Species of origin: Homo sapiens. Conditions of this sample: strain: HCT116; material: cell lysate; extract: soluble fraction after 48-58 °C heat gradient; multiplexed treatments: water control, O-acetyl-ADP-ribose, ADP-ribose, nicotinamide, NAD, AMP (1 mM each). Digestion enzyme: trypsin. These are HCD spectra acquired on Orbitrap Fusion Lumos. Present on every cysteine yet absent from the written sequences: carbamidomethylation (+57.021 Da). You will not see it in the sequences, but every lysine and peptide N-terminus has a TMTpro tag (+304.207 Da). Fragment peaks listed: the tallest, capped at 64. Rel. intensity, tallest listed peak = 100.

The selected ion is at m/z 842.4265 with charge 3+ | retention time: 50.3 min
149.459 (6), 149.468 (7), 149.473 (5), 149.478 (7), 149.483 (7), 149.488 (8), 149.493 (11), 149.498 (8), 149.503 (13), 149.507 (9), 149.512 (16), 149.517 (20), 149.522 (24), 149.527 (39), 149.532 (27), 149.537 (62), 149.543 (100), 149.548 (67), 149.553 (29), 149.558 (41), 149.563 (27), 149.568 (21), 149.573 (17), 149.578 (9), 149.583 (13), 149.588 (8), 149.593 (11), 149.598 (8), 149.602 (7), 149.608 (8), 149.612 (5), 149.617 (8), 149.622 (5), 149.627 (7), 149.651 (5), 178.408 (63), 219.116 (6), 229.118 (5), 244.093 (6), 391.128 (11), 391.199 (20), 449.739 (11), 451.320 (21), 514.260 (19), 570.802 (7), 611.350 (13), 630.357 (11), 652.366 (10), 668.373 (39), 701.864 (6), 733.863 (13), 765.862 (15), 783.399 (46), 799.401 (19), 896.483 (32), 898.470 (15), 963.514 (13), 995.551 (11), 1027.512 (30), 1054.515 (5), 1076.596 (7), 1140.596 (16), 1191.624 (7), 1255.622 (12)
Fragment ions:
- 391.128: int DQM(ox)
- 451.320: y1
- 611.350: y2
- 783.399: y4
- 799.401: b4
- 896.483: y5
- 898.470: b5
- 995.551: y6
- 1027.512: b6
- 1140.596: b7
- 1255.622: b8
Call: M(diox)VTMVEIDQM(ox)VIDGCK [0.65]; or MVTM(diox)VEIDQM(ox)VIDGCK [0.25]
Protein: Spermine synthase (SMS, P52788); Protein positions: 215-230